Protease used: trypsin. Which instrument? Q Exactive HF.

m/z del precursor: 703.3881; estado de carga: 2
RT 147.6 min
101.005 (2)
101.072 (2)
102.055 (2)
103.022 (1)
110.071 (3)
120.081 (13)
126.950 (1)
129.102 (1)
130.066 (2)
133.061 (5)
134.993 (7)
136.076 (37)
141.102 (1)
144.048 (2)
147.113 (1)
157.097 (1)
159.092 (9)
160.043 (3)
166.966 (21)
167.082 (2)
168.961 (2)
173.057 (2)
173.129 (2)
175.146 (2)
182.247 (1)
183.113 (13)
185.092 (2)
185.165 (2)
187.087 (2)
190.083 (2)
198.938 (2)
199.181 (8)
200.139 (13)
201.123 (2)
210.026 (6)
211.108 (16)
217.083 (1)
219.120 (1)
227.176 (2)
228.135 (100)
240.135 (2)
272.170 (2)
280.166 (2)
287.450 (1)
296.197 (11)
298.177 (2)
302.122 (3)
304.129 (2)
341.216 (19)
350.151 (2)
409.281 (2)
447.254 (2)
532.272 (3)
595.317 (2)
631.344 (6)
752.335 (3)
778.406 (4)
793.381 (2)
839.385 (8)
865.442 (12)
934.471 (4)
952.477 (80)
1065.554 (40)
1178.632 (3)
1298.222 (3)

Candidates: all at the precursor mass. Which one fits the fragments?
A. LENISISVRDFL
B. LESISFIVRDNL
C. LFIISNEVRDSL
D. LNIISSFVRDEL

D, sequence LNIISSFVRDEL. Counting the matched b and y ions gives 0 for A, 0 for B, 0 for C and 9 for D.

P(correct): 99%
Identified fragments: 532.272 [y4], 631.344 [y5], 778.406 [y6], 865.442 [y7], 952.477 [y8], 1065.554 [y9], 1178.632 [y10], 228.135 [b2], 341.216 [b3], 934.471 [y8-H2O], 211.108 [b2-NH3], 200.139 [a2], 173.129 [int(IS-CO)], 183.113 [int(IS-H2O)], 199.181 [int(II-CO)], 201.123 [int(IS)], 227.176 [int(II)], 102.055 [imm(E)], 120.081 [imm(F)]